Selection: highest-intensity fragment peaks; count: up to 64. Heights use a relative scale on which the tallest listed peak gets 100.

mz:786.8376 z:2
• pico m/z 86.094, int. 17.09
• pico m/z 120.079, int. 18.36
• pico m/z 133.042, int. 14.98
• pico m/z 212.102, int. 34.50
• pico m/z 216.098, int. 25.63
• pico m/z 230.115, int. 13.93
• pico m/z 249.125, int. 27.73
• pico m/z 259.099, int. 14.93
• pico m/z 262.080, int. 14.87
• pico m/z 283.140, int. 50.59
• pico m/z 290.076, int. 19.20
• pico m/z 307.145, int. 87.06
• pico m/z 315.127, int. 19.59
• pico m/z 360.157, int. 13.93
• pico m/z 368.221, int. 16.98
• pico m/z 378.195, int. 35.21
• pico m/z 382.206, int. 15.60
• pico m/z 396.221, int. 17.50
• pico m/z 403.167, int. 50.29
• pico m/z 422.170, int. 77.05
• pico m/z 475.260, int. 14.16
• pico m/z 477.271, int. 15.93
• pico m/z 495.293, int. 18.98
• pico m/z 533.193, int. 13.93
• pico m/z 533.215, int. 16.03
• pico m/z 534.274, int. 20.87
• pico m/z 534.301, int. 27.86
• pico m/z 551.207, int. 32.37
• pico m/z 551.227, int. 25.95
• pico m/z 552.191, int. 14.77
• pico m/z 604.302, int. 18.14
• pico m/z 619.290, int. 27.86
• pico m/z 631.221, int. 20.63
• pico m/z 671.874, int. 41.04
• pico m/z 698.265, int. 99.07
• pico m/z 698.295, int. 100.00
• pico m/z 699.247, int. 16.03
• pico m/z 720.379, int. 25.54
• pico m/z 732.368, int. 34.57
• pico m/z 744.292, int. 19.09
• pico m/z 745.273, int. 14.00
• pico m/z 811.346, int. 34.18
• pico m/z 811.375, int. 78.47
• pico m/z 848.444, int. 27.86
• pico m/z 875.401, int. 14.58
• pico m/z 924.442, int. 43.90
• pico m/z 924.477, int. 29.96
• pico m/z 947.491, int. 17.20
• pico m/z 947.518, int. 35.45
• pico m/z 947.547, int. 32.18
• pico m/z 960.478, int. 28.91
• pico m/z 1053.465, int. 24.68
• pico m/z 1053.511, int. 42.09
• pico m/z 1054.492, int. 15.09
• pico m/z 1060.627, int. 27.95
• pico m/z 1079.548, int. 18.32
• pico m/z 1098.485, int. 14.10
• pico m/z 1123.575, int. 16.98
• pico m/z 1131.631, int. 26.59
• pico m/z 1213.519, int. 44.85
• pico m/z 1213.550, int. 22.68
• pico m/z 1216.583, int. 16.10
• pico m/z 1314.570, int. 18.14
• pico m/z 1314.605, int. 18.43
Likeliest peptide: GSNTC(cam)ELIFEDC(cam)K
Confidence: 0.99
Next best: -
PTMs: carbamidomethylation on C5 and carbamidomethylation on C12
Monoisotopic mass: 1571.6596 Da
Mass error: +0.7 ppm
Bonds covered: 9 of 12
Protein match: Isovaleryl-CoA dehydrogenase, mitochondrial (IVD, P26440)
Location: 250-262
Protein's organism: Homo sapiens
Precursor neutral mass: 1571.661 Da
Order not shown by the fragments: G1-N3, C12-K13
Ions assigned:
L/I immonium 86.094
F immonium 120.079
C(cam) immonium 133.042
b3 259.099
y2 307.145
b4 360.157
C(cam)EL internal 403.167
y3 422.170
y4-H2O 533.193
y4 551.207
b6-H2O 631.221
y5 698.295
b7-H2O 744.292
b7-NH3 745.273
y6 811.375
b8 875.401
y7 924.442
y8 1053.511
y9 1213.519
y10 1314.570

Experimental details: Source species: Homo sapiens. Shotgun proteome profiling of a human induced pluripotent stem cell line using a long monolithic silica C18 column without prefractionation. Replicate injections were measured to build a protein database; no experimental comparison is designed. Sample details: material: induced pluripotent stem cells; strain: 32R1-P32. Digestion was done with trypsin. The mass spectrometer used for acquisition was TripleTOF 5600.